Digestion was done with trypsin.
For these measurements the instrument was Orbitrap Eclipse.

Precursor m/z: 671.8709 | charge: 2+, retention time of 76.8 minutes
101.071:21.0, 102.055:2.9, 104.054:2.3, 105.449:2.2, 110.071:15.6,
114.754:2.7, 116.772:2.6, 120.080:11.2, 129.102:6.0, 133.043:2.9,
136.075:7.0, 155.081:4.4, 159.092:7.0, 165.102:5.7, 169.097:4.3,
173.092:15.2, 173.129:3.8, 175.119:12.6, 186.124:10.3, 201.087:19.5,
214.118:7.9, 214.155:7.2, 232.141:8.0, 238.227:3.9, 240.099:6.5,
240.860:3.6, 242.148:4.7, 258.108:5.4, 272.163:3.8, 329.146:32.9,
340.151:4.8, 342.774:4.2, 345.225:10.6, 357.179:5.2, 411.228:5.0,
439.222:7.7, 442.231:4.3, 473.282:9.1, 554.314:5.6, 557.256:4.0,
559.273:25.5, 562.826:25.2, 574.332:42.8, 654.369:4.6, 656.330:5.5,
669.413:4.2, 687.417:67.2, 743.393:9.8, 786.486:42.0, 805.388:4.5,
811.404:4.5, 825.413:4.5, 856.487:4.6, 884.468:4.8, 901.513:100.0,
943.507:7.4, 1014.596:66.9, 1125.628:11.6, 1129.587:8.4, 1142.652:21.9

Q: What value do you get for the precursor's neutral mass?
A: 1341.727 Da, calculated as (m/z − 1.00728) × 2.

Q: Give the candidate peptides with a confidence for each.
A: AEQLDVLTQLGR [0.99]

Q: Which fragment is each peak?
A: 101.07: imm Q, 102.06: imm E, 173.09: a2, 175.12: y1, 201.09: b2, 214.16: int QL-CO, 232.14: y2, 240.10: int EQ-H2O, 242.15: int QL, 258.11: int EQ, 329.15: b3, 345.23: y3, 357.18: int QLD, 442.23: b4, 473.28: y4, 557.26: b5, 562.83: y10-H2O++, 574.33: y5, 656.33: b6, 687.42: y6, 786.49: y7, 901.51: y8, 1014.60: y9, 1125.63: y10-NH3, 1142.65: y10

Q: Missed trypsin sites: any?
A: None were missed.

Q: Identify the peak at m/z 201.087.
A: The ion at m/z 201.087 is b2, corresponding to the first 2 residues (AE), charge 1+.

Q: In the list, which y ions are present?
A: y1, y2, y3, y4, y5, y6, y7, y8, y9 and y10.